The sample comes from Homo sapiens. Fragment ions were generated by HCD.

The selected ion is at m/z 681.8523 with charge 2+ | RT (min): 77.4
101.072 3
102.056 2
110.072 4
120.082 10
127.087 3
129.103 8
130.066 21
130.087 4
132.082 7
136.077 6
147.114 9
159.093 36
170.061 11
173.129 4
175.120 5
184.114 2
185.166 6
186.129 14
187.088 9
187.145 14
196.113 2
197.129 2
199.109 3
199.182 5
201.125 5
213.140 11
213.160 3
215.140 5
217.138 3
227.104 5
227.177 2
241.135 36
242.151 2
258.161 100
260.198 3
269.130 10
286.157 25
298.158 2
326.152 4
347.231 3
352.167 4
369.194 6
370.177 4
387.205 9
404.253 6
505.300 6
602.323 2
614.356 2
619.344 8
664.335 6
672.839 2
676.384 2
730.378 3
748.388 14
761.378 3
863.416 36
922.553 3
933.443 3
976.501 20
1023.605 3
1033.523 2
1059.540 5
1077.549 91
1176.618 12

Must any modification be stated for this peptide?
No, none.

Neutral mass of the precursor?
In daltons, 1361.690, from (m/z − 1.00728) × 2.

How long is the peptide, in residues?
The peptide is 12 residues long.

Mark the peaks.
- y1 +K, 147.114
- y2 +I, 260.198
- y3 +S, 347.231
- y4 +G, 404.253
- y5 +T, 505.300
- y6 +N, 619.344
- y7 +E, 748.388
- y8 +D, 863.416
- y9 +I, 976.501
- y10 +T, 1077.549
- y11 +V, 1176.618
- b2 +WV, 286.157
- b3 +T, 387.205
- y1-H2O, 129.103
- y1-NH3, 130.087
- y6-NH3, 602.323
- y7-H2O, 730.378
- y10-H2O, 1059.540
- b3-H2O, 369.194
- a2, 258.161
- int VT-CO, 173.129
- int TI-CO, 187.145
- int TI-H2O, 197.129
- int VT, 201.125
- int TI, 215.140
- immonium E, 102.056
- immonium W, 159.093

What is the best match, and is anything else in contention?
WVTIDENTGSIK [0.99]